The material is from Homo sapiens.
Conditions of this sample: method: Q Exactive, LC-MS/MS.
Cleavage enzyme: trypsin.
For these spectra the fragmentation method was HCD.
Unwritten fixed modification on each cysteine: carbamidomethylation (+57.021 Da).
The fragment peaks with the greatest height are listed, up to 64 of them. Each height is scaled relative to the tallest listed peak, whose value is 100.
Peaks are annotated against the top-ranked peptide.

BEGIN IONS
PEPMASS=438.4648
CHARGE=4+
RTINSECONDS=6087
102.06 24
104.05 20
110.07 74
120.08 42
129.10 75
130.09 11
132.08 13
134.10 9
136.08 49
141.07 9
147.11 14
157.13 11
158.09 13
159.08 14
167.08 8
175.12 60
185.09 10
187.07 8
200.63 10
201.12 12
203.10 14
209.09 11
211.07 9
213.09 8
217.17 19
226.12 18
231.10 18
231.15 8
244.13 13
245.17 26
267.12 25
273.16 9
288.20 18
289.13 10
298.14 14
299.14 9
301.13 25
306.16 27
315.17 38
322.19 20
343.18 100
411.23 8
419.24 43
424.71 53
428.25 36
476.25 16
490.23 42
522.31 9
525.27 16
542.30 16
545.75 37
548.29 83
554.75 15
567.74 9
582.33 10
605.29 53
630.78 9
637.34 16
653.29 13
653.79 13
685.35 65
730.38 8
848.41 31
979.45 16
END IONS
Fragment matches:
m/z 175.12: y1
m/z 306.16: y2
m/z 419.24: y3
m/z 548.29: y4
m/z 685.35: y5
m/z 343.18: y5^2
m/z 848.41: y6
m/z 424.71: y6^2
m/z 979.45: y7
m/z 490.23: y7^2
m/z 554.75: y8^2
m/z 244.13: b2
m/z 315.17: b3
m/z 428.25: b4
m/z 542.30: b5
m/z 158.09: y1-NH3
m/z 289.13: y2-NH3
m/z 545.75: y8-H2O^2
m/z 653.29: y10-H2O^2
m/z 226.12: b2-H2O
m/z 298.14: b3-NH3
m/z 411.23: b4-NH3
m/z 525.27: b5-NH3
m/z 159.08: internal N[Deamidated]A-CO
m/z 187.07: internal N[Deamidated]A
m/z 203.10: internal TE-CO
m/z 213.09: internal TE-H2O
m/z 231.10: internal TE
m/z 301.13: internal YH
m/z 102.06: E immonium
m/z 104.05: M immonium
m/z 110.07: H immonium
m/z 136.08: Y immonium
m/z 653.79: y10-H2O^2 M+1
Top candidate: KN[Deamidated]AINTEMYHEIMR (confidence 99%)
Formula: C74H119N21O24S2
Monoisotopic mass: 1749.8178 Da
Intensity explained: 67%
Observed mass: 1749.830 Da
Residues the ladder does not order: K1-N2